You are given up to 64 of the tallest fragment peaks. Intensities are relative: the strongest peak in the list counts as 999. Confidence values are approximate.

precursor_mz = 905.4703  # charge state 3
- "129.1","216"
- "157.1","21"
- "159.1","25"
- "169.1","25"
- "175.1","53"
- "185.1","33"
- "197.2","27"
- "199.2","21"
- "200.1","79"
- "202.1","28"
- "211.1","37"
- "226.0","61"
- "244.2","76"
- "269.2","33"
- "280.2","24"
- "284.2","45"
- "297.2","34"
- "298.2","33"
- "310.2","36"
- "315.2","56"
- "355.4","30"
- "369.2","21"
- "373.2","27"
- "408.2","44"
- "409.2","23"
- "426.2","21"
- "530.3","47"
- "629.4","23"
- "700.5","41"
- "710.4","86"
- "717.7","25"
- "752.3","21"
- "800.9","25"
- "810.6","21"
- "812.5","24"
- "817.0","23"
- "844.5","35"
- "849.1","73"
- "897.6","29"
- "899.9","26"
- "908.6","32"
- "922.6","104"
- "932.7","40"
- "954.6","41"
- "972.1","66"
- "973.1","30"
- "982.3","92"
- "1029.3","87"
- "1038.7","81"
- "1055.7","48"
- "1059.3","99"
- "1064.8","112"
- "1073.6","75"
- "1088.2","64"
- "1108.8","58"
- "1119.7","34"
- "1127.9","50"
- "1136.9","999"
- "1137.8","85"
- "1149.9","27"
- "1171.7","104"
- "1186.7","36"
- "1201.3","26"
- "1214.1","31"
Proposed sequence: ENAKPVIVATQMLESMIENSRPTR (0.90)
Calculated monoisotopic mass: 2713.3891 Da
Matched intensity: 44%
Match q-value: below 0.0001
Protein match: Pyruvate kinase (pyk, I7GAS3)
Protein positions: 267-290
Protein's organism: Mycolicibacterium smegmatis
Residues the ladder does not order: E1-N2, T10-R21, P22-T23
Marked peaks: y_20²⁺ 1136.9, b_9 922.6, b_21²⁺ 1171.7, y_17²⁺ 982.3, y_18²⁺ 1038.7, b_2 244.2, y_19²⁺ 1088.2, b_3 315.2, y_1 175.1, y_8-H2O 954.6, y_16²⁺ 932.7, b_3-H2O 297.2, y_3 373.2

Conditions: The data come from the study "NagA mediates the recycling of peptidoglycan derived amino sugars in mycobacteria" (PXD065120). The sample material stems from Mycolicibacterium smegmatis. Experimental condition: material: whole cells; medium: Middlebrook 7H9; time: mid-exponential phase (OD600 0.8); genotype: nagA deletion mutant. enzyme=trypsin. Spectra from Orbitrap Fusion. Expect fragment mass errors of up to 0.5 m/z.